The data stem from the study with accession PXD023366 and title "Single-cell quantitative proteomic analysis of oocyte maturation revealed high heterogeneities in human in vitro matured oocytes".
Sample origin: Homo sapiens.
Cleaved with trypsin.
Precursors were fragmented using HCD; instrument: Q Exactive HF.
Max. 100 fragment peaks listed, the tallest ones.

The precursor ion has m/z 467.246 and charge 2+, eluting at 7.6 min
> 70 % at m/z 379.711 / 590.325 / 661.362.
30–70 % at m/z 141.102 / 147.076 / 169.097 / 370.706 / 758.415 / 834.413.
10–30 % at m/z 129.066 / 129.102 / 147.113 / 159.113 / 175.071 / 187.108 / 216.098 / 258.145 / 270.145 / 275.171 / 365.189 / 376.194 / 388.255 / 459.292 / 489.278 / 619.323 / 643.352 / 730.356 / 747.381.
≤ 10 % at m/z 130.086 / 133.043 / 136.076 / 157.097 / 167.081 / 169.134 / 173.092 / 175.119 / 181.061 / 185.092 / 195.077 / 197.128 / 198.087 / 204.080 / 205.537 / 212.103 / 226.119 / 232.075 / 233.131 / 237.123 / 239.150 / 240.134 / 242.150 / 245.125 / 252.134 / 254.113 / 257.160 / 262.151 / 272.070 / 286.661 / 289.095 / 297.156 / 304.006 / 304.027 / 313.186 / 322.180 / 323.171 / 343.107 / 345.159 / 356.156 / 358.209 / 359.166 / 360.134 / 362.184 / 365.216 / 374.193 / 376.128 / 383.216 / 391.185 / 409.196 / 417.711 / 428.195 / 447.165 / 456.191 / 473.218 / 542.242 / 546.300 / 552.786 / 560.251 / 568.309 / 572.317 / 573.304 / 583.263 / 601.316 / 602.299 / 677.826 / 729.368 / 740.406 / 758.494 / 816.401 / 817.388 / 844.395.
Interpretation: VSQC[Carbamidomethyl]ALQK
Chance of being right: 0.99
Not ruled out: -
PTMs: carbamidomethylation on C4
Chemical formula: C38H68N12O13S
Theoretical neutral mass: 932.4750 Da
Matched intensity: 31%
Bonds covered: 7 of 7
Organism: Homo sapiens
Explained peaks: 129.102 is y1-H2O, 130.086 is y1-NH3, 133.043 is imm C(cam), 147.113 is y1, 159.113 is a2, 169.097 is b2-H2O, 187.108 is b2, 257.160 is y2-H2O, 258.145 is y2-NH3, 275.171 is y2, 297.156 is b3-H2O, 313.186 is int ALQ, 345.159 is int C[Carbamidomethyl]AL, 360.134 is int QC[Carbamidomethyl]A, 374.193 is y6²⁺, 376.128 is int SQC[Carbamidomethyl], 388.255 is y3, 409.196 is y7-NH3²⁺, 417.711 is y7²⁺, 447.165 is int SQC[Carbamidomethyl]A, 459.292 is y4, 473.218 is int QC[Carbamidomethyl]AL, 602.299 is y5-NH3, 619.323 is y5, 730.356 is y6-NH3, 747.381 is y6, 816.401 is y7-H2O, 817.388 is y7-NH3, 834.413 is y7